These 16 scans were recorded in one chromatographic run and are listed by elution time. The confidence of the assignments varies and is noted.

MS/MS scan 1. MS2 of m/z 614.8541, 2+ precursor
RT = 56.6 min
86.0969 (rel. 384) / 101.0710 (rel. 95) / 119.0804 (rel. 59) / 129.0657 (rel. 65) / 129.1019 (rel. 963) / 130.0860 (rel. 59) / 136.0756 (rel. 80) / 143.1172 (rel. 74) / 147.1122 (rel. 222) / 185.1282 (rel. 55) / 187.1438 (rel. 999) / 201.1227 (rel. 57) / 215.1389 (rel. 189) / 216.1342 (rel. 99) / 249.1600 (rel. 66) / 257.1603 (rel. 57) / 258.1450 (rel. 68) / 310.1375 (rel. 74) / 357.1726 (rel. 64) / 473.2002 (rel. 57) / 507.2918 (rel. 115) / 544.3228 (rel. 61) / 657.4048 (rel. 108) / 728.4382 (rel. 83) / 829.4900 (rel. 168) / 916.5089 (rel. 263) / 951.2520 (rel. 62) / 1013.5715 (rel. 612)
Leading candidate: SKPSTALNAIAR
Reliability: high
Interpreted peaks: 86.10 = Imm-L/I; 216.13 = b2; 507.29 = y10²⁺; 544.32 = y5; 657.40 = y6; 728.44 = y7; 829.49 = y8; 916.51 = y9; 1013.57 = y10

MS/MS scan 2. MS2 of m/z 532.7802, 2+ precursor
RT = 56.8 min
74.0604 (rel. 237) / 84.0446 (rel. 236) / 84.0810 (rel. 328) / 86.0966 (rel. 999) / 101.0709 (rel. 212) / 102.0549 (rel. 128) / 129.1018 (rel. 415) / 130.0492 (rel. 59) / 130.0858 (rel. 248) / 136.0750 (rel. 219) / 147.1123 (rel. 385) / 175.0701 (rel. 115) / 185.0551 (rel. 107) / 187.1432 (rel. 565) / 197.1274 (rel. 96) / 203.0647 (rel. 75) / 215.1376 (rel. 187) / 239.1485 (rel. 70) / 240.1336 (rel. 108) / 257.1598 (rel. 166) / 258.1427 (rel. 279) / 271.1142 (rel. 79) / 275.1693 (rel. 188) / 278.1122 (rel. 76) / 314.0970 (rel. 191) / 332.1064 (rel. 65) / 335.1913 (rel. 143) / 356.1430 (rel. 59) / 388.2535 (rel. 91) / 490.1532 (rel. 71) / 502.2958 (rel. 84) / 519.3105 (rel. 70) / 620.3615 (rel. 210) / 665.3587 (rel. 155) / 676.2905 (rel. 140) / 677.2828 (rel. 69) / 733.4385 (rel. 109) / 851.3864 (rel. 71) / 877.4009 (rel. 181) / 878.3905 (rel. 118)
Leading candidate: DSEITAISTK
Reliability: fairly high
Interpreted peaks: 74.06 = Imm-T; 84.04 = Imm-E-H2O; 84.08 = Imm-K-NH3; 86.10 = Imm-L/I; 102.05 = Imm-E; 129.10 = y1-H2O; 130.09 = y1-NH3; 147.11 = y1; 175.07 = a2; 185.06 = b2-H2O; 203.06 = b2; 314.10 = b3-H2O; 332.11 = b3; 335.19 = y3; 519.31 = y5; 620.36 = y6; 733.44 = y7

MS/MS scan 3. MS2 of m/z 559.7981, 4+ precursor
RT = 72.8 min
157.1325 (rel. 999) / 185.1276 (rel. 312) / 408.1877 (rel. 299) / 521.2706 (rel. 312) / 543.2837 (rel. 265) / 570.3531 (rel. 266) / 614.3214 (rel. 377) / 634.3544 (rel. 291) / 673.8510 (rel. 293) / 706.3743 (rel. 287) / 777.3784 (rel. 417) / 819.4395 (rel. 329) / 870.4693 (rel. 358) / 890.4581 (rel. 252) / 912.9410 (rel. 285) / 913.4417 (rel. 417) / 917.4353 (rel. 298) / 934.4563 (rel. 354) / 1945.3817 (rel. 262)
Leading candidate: IGLKPNDDDKLHLYAATSHK
Reliability: fairly high
Interpreted peaks: 543.28 = y5; 614.32 = y6; 673.85 = b12²⁺; 777.38 = y7; 890.46 = y8; 912.94 = y16²⁺; 913.44 = y16²⁺ M+1

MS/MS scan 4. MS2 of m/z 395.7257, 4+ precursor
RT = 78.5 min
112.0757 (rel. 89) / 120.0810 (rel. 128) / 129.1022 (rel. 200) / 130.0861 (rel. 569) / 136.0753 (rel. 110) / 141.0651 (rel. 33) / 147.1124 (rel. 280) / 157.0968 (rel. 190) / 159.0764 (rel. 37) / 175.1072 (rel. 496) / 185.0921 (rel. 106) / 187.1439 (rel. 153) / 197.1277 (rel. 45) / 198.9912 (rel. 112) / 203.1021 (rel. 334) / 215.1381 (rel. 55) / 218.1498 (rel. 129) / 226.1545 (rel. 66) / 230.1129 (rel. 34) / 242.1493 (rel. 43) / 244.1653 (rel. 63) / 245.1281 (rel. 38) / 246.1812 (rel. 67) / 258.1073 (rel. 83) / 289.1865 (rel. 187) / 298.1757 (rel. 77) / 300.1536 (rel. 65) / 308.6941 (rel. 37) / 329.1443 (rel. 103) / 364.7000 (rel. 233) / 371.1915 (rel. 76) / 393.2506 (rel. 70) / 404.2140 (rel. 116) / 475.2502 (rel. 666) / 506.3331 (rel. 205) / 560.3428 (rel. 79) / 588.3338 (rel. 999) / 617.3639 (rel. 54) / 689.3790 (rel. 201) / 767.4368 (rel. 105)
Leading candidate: TLNPVLQLSSHDKK
Reliability: low
Interpreted peaks: 129.10 = y1-H2O; 130.09 = y1-NH3; 147.11 = y1; 187.14 = a2; 197.13 = b2-H2O; 215.14 = b2

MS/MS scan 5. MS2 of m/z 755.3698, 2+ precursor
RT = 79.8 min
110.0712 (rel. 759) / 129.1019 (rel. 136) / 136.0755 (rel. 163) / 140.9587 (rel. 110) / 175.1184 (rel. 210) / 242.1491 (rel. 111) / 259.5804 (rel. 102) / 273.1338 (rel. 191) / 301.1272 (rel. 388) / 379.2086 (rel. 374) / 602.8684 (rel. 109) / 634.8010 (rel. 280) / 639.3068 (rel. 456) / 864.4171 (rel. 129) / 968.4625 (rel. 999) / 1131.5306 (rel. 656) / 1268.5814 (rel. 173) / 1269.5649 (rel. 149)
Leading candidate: LQHYTLDYVSDR
Reliability: fairly high
Interpreted peaks: 110.07 = Imm-H; 136.08 = Imm-Y; 175.12 = y1; 242.15 = b2; 273.13 = HY-CO internal; 301.13 = HY internal; 379.21 = b3; 634.80 = y10²⁺; 639.31 = y5; 968.46 = y8; 1131.53 = y9; 1268.58 = y10

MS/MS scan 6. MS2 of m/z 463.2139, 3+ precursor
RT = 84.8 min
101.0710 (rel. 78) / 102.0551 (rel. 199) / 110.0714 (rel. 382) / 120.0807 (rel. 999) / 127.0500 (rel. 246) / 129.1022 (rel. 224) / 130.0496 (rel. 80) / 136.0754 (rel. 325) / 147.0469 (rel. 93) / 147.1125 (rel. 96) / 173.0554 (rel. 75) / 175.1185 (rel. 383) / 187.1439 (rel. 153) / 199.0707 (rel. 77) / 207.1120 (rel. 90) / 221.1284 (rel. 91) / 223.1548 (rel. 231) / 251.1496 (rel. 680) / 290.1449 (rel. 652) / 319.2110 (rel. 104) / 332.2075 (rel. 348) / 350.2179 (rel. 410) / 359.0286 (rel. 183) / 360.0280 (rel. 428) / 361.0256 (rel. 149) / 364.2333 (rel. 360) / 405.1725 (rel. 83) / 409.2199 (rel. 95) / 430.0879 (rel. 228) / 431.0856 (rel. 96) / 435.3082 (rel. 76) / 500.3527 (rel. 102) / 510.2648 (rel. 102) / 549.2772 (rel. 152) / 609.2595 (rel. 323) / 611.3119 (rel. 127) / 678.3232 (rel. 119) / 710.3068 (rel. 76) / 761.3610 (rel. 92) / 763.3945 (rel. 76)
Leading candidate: KWAYETFGDDR
Reliability: high
Interpreted peaks: 102.06 = Imm-E; 120.08 = Imm-F; 136.08 = Imm-Y; 175.12 = y1; 290.14 = y2; 405.17 = y3; 549.28 = b4; 609.26 = y5; 678.32 = b5; 710.31 = y6; 761.36 = b6-H2O

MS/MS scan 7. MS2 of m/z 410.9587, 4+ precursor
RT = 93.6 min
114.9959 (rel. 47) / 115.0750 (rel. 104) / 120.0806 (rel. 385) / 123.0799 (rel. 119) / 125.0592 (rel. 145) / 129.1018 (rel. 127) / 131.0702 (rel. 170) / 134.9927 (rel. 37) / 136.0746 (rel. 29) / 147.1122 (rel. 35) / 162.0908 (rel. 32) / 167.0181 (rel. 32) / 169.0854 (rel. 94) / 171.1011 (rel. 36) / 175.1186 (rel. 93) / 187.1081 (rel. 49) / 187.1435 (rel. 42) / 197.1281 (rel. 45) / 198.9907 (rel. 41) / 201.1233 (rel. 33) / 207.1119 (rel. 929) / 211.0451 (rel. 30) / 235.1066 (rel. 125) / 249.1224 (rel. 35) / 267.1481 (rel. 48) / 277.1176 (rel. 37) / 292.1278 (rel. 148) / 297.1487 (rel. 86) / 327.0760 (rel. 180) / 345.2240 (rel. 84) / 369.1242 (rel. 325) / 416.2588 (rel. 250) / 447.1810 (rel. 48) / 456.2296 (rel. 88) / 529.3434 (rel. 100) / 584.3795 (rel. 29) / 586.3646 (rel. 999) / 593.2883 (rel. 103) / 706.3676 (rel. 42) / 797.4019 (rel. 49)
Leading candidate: SSSNAIEFVLHGHSR
Reliability: fairly high
Interpreted peaks: 120.08 = Imm-F; 175.12 = y1; 297.15 = y5²⁺; 447.18 = b5; 456.23 = y4; 593.29 = y5; 706.37 = y6
Likely also present: SFGLAGIR [z=2] - 235.11 = b2; 292.13 = b3; 345.22 = y3; 416.26 = y4; 529.34 = y5; 586.36 = y6

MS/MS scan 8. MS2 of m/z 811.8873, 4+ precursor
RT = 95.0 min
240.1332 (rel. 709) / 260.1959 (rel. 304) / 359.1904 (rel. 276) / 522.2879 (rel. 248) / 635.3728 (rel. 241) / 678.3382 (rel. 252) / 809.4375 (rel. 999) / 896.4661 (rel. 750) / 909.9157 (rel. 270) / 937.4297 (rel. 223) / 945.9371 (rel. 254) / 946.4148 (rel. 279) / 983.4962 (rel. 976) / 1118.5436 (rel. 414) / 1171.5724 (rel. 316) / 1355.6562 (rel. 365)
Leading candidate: EKTPSVSETKTEEEENAPSSTSSSSIFDIK
Reliability: fairly high
Interpreted peaks: 240.13 = b2-H2O; 260.20 = y2; 359.19 = b3; 522.29 = y4; 635.37 = y5; 678.34 = y13²⁺; 809.44 = y7; 896.47 = y8; 909.92 = b16²⁺; 983.50 = y9; 1171.57 = y11; 1355.66 = y13

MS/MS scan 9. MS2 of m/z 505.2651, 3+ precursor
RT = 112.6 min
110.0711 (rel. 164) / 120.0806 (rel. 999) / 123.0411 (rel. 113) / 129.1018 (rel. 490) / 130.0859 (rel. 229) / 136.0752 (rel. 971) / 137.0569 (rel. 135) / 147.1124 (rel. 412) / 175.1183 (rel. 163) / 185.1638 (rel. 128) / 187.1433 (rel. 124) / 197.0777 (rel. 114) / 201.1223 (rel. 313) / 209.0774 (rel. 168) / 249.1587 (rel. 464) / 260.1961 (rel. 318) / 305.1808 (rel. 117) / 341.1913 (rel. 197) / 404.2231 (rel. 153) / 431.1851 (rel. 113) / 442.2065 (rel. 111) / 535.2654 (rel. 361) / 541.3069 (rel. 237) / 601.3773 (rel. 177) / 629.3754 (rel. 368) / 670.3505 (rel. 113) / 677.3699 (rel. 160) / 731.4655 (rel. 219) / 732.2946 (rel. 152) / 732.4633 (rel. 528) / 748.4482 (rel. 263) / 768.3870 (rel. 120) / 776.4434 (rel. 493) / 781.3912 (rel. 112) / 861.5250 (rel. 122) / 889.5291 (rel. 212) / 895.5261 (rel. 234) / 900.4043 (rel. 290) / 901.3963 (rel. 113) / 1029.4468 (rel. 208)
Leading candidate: KITNFEFVMTGAR
Reliability: fairly high
Interpreted peaks: 120.08 = Imm-F; 175.12 = y1; 404.22 = y4; 535.27 = y5; 670.35 = b12²⁺; 781.39 = y7

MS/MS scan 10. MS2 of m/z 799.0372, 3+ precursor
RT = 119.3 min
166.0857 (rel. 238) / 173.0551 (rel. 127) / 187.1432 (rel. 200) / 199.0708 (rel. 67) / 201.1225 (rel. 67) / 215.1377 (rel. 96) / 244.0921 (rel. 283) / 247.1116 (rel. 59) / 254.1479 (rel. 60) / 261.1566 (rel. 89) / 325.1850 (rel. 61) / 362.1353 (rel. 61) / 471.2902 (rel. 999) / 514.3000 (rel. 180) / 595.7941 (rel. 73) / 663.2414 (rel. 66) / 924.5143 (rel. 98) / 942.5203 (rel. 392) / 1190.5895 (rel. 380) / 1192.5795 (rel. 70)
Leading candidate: VM[+15.9949]DWDSTSADDTIGTAEIPLNK
Reliability: fairly high
Interpreted peaks: 187.14 = TI-CO internal; 215.14 = TI internal; 247.11 = b2; 261.16 = y2; 325.19 = PLN internal; 362.14 = b3; 471.29 = y4; 663.24 = b5; 924.51 = y9-H2O; 942.52 = y9

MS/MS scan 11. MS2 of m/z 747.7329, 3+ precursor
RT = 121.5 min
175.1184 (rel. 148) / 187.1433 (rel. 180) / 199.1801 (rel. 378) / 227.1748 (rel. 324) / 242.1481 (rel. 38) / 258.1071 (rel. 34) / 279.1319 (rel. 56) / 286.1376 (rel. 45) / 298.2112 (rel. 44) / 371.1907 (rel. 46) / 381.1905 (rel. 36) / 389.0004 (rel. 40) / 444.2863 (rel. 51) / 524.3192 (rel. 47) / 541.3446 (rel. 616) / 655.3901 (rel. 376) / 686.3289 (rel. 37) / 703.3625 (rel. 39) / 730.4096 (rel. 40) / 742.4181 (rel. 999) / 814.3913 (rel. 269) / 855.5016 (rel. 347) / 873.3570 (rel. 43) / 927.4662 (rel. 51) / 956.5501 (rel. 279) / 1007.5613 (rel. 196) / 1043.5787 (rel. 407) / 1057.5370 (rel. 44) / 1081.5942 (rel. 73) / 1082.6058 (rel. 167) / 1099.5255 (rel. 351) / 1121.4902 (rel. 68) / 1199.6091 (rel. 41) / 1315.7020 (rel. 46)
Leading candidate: ILAGESDQLGDVSTLSNPGIVR
Reliability: fairly high
Interpreted peaks: 175.12 = y1; 199.18 = a2; 227.17 = b2; 242.15 = QL internal; 258.11 = AGE internal; 286.14 = LGD internal; 298.21 = b3; 371.19 = LAGE internal; 444.29 = y4; 524.32 = y5-NH3; 541.34 = y5; 655.39 = y6; 686.33 = b7; 742.42 = y7; 814.39 = b8; 855.50 = y8; 927.47 = b9; 956.55 = y9; 1043.58 = y10; 1099.53 = b11

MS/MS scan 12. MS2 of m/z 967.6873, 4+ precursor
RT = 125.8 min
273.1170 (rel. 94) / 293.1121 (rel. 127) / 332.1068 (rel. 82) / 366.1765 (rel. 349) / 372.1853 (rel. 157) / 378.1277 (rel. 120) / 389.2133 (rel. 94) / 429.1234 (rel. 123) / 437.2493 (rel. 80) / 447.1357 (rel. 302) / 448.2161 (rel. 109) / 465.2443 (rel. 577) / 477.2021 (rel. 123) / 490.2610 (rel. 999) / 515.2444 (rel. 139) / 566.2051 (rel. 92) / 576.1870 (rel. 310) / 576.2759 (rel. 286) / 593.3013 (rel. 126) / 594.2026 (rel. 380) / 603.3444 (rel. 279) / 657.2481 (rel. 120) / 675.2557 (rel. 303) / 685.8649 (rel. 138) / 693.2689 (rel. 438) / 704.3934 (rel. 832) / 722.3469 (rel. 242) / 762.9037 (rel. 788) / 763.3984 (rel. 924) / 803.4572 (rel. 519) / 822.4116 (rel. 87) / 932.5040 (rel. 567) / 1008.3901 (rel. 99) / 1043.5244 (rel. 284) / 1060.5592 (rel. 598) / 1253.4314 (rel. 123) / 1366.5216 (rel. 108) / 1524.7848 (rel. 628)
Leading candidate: SEDDFVGGSDEDIGNYESQGLEPGPNVQEVTITQNK
Reliability: fairly high
Interpreted peaks: 273.12 = SQG internal; 293.11 = YE internal; 332.11 = b3; 366.18 = PGPN internal; 372.19 = y3-NH3; 378.13 = DDF internal; 389.21 = y3; 429.12 = b4-H2O; 447.14 = b4; 448.22 = IGNY internal; 465.24 = PGPNV internal; 490.26 = y4; 566.21 = a5; 576.19 = b5-H2O; 593.30 = PGPNVQ internal; 594.20 = b5; 603.34 = y5; 675.26 = b6-H2O; 685.86 = y12²⁺; 693.27 = b6; 704.39 = y6; 762.90 = y14²⁺; 763.40 = y14²⁺ M+1; 803.46 = y7; 932.50 = y8; 1043.52 = y9-NH3; 1060.56 = y9; 1253.43 = b12; 1366.52 = b13; 1524.78 = y14

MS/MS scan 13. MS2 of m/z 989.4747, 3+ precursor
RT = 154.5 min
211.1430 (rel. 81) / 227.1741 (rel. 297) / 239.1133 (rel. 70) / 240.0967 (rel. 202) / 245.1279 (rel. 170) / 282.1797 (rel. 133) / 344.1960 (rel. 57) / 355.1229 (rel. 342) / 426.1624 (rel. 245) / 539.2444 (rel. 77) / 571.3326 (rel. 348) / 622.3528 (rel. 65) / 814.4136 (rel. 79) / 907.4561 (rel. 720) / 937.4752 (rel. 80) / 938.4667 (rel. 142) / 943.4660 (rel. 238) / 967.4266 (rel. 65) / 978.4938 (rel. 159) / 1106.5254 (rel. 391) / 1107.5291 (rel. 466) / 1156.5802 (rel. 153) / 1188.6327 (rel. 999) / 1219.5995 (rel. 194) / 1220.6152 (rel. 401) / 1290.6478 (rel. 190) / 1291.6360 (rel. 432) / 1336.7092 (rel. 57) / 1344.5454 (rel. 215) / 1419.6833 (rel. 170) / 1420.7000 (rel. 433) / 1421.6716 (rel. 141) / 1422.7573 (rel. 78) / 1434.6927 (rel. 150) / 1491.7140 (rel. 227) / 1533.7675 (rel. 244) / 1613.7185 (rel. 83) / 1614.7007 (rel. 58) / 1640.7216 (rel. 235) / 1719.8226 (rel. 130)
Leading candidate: HTPVADQM[+15.9949]AFDDVTSFPLAPFVSQSSR
Reliability: fairly high
Interpreted peaks: 239.11 = b2; 282.18 = PLA internal; 344.20 = PFV internal; 907.46 = y8; 967.43 = b9; 978.49 = y9; 1188.63 = y11; 1344.55 = b12

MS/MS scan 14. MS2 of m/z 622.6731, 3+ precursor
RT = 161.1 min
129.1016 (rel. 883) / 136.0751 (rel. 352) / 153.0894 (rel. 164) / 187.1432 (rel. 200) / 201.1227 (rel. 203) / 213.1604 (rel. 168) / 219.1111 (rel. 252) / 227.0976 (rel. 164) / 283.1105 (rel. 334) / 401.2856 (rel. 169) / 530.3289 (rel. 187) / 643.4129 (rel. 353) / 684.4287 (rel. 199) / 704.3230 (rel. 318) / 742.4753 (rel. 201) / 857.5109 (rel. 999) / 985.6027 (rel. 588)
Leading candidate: M[+15.9949]YSGELAIKDVIELLR
Reliability: fairly high
Interpreted peaks: 136.08 = Imm-Y; 213.16 = VI internal; 283.11 = a2; 401.29 = y3; 530.33 = y4; 643.41 = y5; 704.32 = b7-CH4SO; 742.48 = y6; 857.51 = y7; 985.60 = y8

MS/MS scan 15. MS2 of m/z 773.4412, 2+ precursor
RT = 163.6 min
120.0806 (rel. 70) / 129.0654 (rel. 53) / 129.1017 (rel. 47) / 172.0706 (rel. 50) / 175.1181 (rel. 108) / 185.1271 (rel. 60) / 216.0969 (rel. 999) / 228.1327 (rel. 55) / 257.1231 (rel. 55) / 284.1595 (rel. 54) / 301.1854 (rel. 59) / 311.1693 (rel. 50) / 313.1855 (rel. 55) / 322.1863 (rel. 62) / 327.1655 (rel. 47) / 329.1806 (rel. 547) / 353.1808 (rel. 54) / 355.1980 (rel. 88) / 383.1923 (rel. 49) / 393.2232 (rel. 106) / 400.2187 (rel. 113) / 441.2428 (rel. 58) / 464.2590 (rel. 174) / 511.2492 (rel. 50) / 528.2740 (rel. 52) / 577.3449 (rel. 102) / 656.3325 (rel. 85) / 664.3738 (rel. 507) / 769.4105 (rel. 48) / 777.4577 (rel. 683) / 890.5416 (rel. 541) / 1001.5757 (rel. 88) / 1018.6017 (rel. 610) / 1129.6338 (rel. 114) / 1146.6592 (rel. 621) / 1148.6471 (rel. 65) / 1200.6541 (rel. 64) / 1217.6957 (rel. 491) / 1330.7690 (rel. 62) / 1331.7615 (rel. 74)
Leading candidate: TNLAQQIISLAAFR
Reliability: high
Interpreted peaks: 120.08 = Imm-F; 175.12 = y1; 185.13 = LA internal; 216.10 = b2; 228.13 = NL internal; 257.12 = QQ internal; 301.19 = a3; 311.17 = b3-H2O; 313.19 = LAQ internal; 322.19 = y2; 329.18 = b3; 383.19 = b4-NH3; 393.22 = y3; 400.22 = b4; 441.24 = LAQQ internal; 464.26 = y4; 511.25 = b5-NH3; 528.27 = b5; 577.34 = y5; 656.33 = b6; 664.37 = y6; 769.41 = b7; 777.46 = y7; 890.54 = y8; 1001.58 = y9-NH3; 1018.60 = y9; 1129.63 = y10-NH3; 1146.66 = y10; 1217.70 = y11; 1330.77 = y12; 1331.76 = y12 M+1

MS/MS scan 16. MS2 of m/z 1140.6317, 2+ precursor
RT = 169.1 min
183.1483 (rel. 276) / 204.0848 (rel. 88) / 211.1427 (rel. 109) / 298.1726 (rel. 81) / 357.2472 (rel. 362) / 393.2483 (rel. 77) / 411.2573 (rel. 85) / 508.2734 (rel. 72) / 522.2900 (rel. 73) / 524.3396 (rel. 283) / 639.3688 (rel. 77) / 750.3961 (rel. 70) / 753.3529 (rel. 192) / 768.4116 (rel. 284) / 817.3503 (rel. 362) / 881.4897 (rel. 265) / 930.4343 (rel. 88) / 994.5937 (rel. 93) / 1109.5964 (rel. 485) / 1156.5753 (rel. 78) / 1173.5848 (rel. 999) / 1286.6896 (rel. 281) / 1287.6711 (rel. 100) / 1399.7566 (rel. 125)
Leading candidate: ELDPISLILIPGETM[+15.9949]WVPIK
Reliability: fairly high
Interpreted peaks: 183.15 = PI-CO internal; 211.14 = PI internal; 298.17 = PIS internal; 357.25 = y3; 411.26 = PISL internal; 524.34 = PISLI internal; 750.40 = b7-H2O; 768.41 = b7; 881.49 = b8; 994.59 = b9; 1109.60 = y10-CH4SO; 1156.58 = y10-NH3; 1173.58 = y10; 1286.69 = y11; 1399.76 = y12

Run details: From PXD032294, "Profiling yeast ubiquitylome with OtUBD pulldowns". The sample originates from Saccharomyces cerevisiae. Recorded for this sample: material: whole cell lysate, affinity pulldown eluate; medium: YPD; time: mid-exponential phase. enzyme=trypsin. The measurements were made on Q Exactive.